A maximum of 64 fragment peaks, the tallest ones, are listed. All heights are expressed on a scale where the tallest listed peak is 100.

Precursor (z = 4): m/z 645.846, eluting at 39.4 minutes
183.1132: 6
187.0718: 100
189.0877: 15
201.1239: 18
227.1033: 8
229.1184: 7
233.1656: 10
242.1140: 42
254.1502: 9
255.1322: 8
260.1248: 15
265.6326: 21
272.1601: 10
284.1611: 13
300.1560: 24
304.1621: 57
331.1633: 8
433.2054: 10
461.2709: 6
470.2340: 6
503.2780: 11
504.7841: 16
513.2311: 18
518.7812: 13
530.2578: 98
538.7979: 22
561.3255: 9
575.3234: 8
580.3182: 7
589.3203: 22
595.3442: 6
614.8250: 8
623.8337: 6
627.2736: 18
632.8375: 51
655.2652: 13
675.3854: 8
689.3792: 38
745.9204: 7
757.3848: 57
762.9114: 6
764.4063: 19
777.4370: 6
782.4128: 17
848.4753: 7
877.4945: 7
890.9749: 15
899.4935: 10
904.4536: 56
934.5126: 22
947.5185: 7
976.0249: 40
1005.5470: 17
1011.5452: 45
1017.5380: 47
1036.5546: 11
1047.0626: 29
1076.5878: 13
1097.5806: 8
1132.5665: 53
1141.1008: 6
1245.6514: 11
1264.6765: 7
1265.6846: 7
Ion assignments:
* 304.1621 = y2 +ER
* 433.2054 = y3 +E
* 530.2578 = y4 +P
* 265.6326 = y4²⁺
* 757.3848 = y6 +IN
* 904.4536 = y7 +F
* 1017.5380 = y8 +I
* 1132.5665 = y9 +D
* 1245.6514 = y10 +I
* 890.9749 = y14²⁺
* 947.5185 = y15²⁺ +I
* 976.0249 = y16²⁺ +G
* 1011.5452 = y17²⁺ +A
* 1047.0626 = y18²⁺ +A
* 1097.5806 = y19²⁺ +T
* 1141.1008 = y20²⁺ +S
* 187.0718 = b2 +DA
* 300.1560 = b3 +L
* 782.4128 = b15²⁺
* 513.2311 = y4-NH3
* 627.2736 = y5-NH3
* 272.1601 = a3
* 183.1132 = int LS-H2O
* 189.0877 = int ST
* 201.1239 = int LS
* 227.1033 = int PE
* 229.1184 = int ID
* 242.1140 = int STA-H2O
* 260.1248 = int STA
* 331.1633 = int STAA
Best match: DALSTAAGILREHIDIFINPEER
Estimated probability: 99%
Modifications: none
Formula: C113H182N32O37
Explained intensity: 67%
Protein match: DNA-directed RNA polymerase subunit alpha (rpoA, A0A0K2G9L2)
Position in protein: 213-235
Precursor neutral mass: 2579.355 Da

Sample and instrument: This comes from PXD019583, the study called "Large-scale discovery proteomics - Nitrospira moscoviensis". Organism of origin: Nitrospira moscoviensis. Experimental condition: strain: M-1; genome: NZ_CP011801.1; material: cells; medium: NOB mineral salts medium with nitrite; setting: membrane bioreactor, steady state; extract: membrane protein fraction (DDM solubilised). The digesting enzyme was trypsin. Instrument | Q Exactive.